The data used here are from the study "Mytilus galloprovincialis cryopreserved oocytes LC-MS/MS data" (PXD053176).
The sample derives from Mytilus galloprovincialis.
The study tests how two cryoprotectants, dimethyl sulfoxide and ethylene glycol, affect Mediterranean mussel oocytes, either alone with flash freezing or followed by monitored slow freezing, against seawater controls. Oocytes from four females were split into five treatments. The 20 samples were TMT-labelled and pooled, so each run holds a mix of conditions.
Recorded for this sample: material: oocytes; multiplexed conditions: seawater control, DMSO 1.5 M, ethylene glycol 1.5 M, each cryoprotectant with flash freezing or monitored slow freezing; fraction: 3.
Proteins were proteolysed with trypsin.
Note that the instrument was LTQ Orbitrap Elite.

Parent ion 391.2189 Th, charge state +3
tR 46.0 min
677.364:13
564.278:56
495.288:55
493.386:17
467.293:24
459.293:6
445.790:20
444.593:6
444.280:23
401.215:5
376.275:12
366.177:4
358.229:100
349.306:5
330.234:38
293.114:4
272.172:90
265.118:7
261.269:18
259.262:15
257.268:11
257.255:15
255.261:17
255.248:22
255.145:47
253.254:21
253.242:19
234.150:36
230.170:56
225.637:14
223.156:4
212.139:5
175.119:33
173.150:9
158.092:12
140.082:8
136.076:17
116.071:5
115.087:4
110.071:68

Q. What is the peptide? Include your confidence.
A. [TMT6plex]-QHIYEPR
Confidence: high

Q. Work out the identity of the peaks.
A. 358.229 is b1, 272.172 is y2, 110.071 is imm. H, 564.278 is y4, 230.170 is whole tag, 495.288 is b2, 255.145 is y2-17, 330.234 is a1, 175.119 is y1, 467.293 is a2, 136.076 is imm. Y, 677.364 is y5, 158.092 is y1-17, 265.118 is int YE-28, 401.215 is y3, 293.114 is int YE

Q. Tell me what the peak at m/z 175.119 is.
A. At m/z 175.119: y1, corresponding to the last residue (R), charge 1+.